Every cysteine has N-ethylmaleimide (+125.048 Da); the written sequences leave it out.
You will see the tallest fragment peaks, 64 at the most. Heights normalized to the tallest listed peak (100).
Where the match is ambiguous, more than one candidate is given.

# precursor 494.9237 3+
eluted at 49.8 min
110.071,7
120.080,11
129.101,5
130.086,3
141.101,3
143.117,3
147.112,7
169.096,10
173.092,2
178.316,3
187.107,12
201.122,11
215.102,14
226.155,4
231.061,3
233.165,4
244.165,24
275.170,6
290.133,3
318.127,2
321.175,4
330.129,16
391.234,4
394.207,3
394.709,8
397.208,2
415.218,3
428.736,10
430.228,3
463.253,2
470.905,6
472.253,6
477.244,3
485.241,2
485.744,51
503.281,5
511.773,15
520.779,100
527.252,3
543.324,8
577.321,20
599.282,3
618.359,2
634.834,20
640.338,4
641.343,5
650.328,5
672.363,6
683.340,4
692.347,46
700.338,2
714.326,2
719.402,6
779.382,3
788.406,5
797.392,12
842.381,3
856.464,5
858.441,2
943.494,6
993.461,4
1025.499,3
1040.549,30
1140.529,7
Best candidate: VDDIPSHTNIFPK (prob. 99%)
Mods: none; Matched intensity: 65%; Bond coverage: 11 of 12; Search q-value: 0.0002; Neutral mass: 1481.749 Da; Stretches of unproven order: N9-I10
Marked peaks:
  110.071 imm H
  120.080 imm F
  129.101 y1-H2O
  130.086 y1-NH3
  147.112 y1
  187.107 a2
  215.102 b2
  226.155 y2-H2O
  231.061 int DD
  244.165 y2
  330.129 b3
  391.234 y3
  428.736 y7 2+
  472.253 y8 2+
  511.773 y9-H2O 2+
  520.779 y9 2+
  577.321 y10 2+
  618.359 y5
  634.834 y11 2+
  650.328 int PSHTNI
  683.340 y12-H2O 2+
  692.347 y12 2+
  719.402 y6
  856.464 y7
  943.494 y8
  1040.549 y9

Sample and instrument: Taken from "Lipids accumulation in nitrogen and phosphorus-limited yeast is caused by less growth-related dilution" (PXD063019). Species in the dataset: Yarrowia lipolytica and Rhodotorula toruloides. Sample details: strain: IFO0880; material: cells; method: label-free data-dependent acquisition, Orbitrap Fusion Lumos. The protease used was trypsin. Fragmentation method: HCD.